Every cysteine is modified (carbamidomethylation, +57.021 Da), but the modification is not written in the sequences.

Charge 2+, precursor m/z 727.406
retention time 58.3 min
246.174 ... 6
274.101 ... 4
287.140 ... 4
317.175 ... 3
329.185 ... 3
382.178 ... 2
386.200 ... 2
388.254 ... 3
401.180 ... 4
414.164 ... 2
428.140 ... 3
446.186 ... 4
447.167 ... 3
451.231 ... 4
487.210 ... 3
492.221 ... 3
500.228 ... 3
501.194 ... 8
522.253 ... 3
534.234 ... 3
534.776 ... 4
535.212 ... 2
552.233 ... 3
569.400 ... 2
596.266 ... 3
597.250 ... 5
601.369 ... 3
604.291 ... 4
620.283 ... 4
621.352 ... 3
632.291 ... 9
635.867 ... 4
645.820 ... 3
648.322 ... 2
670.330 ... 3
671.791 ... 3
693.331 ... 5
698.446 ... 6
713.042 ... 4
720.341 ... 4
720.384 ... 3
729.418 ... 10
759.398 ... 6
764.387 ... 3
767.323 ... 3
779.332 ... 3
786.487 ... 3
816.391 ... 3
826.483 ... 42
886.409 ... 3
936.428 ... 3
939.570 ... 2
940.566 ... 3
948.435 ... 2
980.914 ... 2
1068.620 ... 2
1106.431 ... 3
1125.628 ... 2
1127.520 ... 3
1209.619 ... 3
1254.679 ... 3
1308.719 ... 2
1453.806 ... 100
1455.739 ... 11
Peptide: KAEGPWSEPLLVK - 90%
Modified residues: none; Calculated monoisotopic mass: 1452.7977 Da; Share of listed intensity explained: 33%; Backbone bonds with an ion: 5 of 12; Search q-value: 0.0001; Precursor neutral mass: 1452.797 Da
Annotated peaks: 329.185 b3, 386.200 b4, 569.400 y5, 698.446 y6, 1068.620 y9, 1125.628 y10, 1254.679 y11, 1453.806 precursor

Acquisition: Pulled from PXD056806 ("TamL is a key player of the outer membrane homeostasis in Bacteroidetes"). The sample is from Flavobacterium johnsoniae. Sample details: medium: CYE medium. The proteins underwent trypsin digestion. Mass spectrometer used: timsTOF Pro.